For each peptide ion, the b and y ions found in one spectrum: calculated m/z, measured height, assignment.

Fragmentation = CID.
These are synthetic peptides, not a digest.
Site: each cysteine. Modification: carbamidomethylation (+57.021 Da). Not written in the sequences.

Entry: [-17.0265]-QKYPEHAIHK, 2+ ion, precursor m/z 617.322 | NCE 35
240.134  8 "b2"
284.172  6 "y2"
303.180  1 "y5^2+"
397.256  9 "y3"
403.198  42 "b3"
416.227  9 "y7^2+"
468.293  16 "y4"
497.759  45 "y8^2+"
500.250  7 "b4"
544.270  48 "b9^2+"
561.806  53 "y9^2+"
605.352  38 "y5"
629.293  15 "b5"
734.394  8 "y6"
766.352  20 "b6"
831.447  100 "y7"
837.389  15 "b7"
950.473  36 "b8"
994.510  7 "y8"
1087.532  43 "b9"

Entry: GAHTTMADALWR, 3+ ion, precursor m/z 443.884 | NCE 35
129.066  1 "b2"
175.119  6 "y1"
237.645  9 "y3^2+"
266.125  1 "b3"
273.163  9 "y4^2+"
300.134  10 "b6^2+"
330.677  30 "y5^2+"
335.652  14 "b7^2+"
361.198  100 "y2"
366.195  13 "y6^2+"
367.172  10 "b4"
393.166  39 "b8^2+"
428.685  82 "b9^2+"
431.716  8 "y7^2+"
468.220  4 "b5"
474.282  67 "y3"
485.227  63 "b10^2+"
532.763  2 "y9^2+"
545.319  27 "y4"
578.266  5 "b11^2+"
599.261  38 "b6"
601.293  3 "y10^2+"
636.811  2 "y11^2+"
660.346  32 "y5"
670.298  19 "b7"
731.383  7 "y6"
785.325  10 "b8"
856.362  11 "b9"

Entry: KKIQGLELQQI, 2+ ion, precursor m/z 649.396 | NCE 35
257.197  6 "b2"
260.160  12 "y2"
334.726  1 "b6^2+"
370.281  21 "b3"
388.219  5 "y3"
455.790  3 "b8^2+"
498.340  15 "b4"
501.303  9 "y4"
519.819  14 "b9^2+"
555.361  4 "b5"
583.848  100 "b10^2+"
585.348  6 "y10^2+"
630.346  12 "y5"
668.445  33 "b6"
743.430  2 "y6"
797.488  29 "b7"
800.451  8 "y7"
910.572  34 "b8"
928.510  12 "y8"
1038.631  60 "b9"
1041.594  7 "y9"
1166.689  1 "b10"
1169.689  7 "y10"

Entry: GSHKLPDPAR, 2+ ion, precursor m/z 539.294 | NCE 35
175.119  7 "y1"
246.156  7 "y2"
282.120  7 "b3"
343.209  100 "y3"
398.737  2 "y7^2+"
410.215  19 "b4"
452.238  2 "b9^2+"
458.236  4 "y4"
467.267  25 "y8^2+"
510.783  10 "y9^2+"
523.299  49 "b5"
555.289  44 "y5"
620.352  1 "b6"
668.373  35 "y6"
735.378  79 "b7"
796.468  14 "y7"
903.468  3 "b9"